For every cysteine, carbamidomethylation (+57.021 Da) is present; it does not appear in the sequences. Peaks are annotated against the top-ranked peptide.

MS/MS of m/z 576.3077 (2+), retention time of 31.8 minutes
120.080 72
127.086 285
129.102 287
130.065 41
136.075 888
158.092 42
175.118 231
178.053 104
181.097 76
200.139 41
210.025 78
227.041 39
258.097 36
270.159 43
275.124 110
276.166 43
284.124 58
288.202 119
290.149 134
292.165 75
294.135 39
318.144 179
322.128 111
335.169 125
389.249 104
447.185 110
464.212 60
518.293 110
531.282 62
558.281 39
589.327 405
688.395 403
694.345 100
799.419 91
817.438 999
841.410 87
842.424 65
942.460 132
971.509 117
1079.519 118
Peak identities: 175.118: y1 +R, 276.166: y2 +T, 389.249: y3 +L, 518.293: y4 +E, 589.327: y5 +A, 688.395: y6 +V, 817.438: y7 +E, 335.169: b2 +YK(+43.01), 464.212: b3 +E, 158.092: y1-NH3, 971.509: y8-NH3, 318.144: b2-NH3, 447.185: b3-NH3, 136.075: Imm-Y
Best match: YK(+43.01)EVAELTR, 0.65 / (+43.01)-YKEVAELTR, 0.25
Same sequence; the site is what is uncertain.
Source protein: Spectrin beta chain, non-erythrocytic 1 (SPTBN1, Q01082); Precursor neutral mass: 1150.601 Da

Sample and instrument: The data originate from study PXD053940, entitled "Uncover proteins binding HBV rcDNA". Species of origin: Homo sapiens. Biotinylated HBV rcDNA on streptavidin magnetic beads incubated 5 min with HepG2-NTCP-K7 extract; washed, proteins eluted in 8 M urea, digested; LC-MS/MS on Orbitrap Exploris 480. Experimental condition: strain: HepG2-NTCP-K7; material: cell extract; time: 5 min; extract: streptavidin bead pull-down, urea elution. Enzyme used for proteolysis: trypsin. Peptides were fragmented with HCD and the spectra were recorded on Orbitrap Exploris 480.